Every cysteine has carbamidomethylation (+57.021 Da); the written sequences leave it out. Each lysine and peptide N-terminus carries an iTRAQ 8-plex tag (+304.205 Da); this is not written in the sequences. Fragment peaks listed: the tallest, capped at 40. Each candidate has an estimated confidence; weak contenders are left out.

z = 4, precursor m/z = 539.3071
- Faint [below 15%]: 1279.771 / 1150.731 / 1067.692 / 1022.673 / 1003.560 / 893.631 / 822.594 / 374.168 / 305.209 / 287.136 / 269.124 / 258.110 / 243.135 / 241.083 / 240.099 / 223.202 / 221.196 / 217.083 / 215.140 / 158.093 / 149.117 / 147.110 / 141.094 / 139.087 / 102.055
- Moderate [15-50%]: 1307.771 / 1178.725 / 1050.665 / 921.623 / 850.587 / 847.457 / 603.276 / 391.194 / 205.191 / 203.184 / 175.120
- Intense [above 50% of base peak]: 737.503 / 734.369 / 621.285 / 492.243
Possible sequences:
1. KLAEQELIETSER - 99%
Modifications: only the fixed ones | Molecular formula: C79[13C]14H160N24[15N]2O31 | Calculated monoisotopic mass: 2153.2153 Da | Precursor mass error: -7.4 ppm | Matched intensity: 82% | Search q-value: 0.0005 | Stretches of unproven order: S11-E12
Interpreted peaks:
621.285 y5
734.369 y6
737.503 b1
492.243 y4
1050.665 b4
850.587 b2
1307.771 b6
1178.725 b5
921.623 b3
175.120 y1
603.276 y5-H2O
847.457 y7
391.194 y3
822.594 a2
1150.731 a5
243.135 internal EL
374.168 y3-NH3
1022.673 a4
240.099 internal EQ-H2O
217.083 internal SE
158.093 y1-NH3
102.055 immonium E
215.140 internal EL-CO
287.136 y2-NH3
258.110 internal EQ
893.631 a3

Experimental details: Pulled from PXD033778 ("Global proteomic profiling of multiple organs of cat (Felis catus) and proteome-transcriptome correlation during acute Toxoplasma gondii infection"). The origin of the sample is Felis catus. Experimental condition: time: 7 days post-infection. The proteins underwent trypsin digestion. Acquisition instrument: TripleTOF 5600.